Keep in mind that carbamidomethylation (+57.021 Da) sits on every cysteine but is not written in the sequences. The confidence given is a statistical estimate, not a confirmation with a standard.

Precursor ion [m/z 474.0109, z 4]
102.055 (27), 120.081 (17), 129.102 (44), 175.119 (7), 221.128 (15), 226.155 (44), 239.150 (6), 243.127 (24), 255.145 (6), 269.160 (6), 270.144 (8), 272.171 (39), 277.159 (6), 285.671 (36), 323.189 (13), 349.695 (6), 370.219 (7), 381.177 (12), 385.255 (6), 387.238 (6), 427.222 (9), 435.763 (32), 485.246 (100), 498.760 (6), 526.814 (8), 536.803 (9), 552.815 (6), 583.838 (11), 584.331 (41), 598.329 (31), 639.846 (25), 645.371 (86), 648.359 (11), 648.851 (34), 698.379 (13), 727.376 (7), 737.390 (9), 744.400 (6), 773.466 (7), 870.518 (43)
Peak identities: immonium E = 102.055, b2-NH3++ = 120.081, y1 = 175.119, int(PK) = 226.155, b2-NH3 = 239.150, b4++ = 243.127, y2-NH3 = 255.145, y2 = 272.171, y5++ = 323.189, b3 = 370.219, y3 = 385.255, y6++ = 387.238, y7++ = 435.763, b4 = 485.246, y9++ = 526.814, y10++ = 583.838, b5 = 598.329, y11-NH3++ = 639.846, y5 = 645.371, y11++ = 648.359, b6 = 727.376, y6 = 773.466, y7 = 870.518
Peptide candidates: {"VRNDLENS[-18.0106]LPKPYLPR": "85%"}
Modified residues: dehydration on S8
Molecular formula: C85H137N25O24
Share of listed intensity explained: 68%
Cleavages seen: 11 of 15
Precursor neutral mass: 1892.014 Da
Residues the ladder does not order: V1-N3, S8-L9, P12-Y13

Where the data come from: Sample details: material: tempeh; extract: SDS lysate, S-Trap tryptic peptides. Digestion was done with trypsin. Setup: Orbitrap Exploris 480, HCD.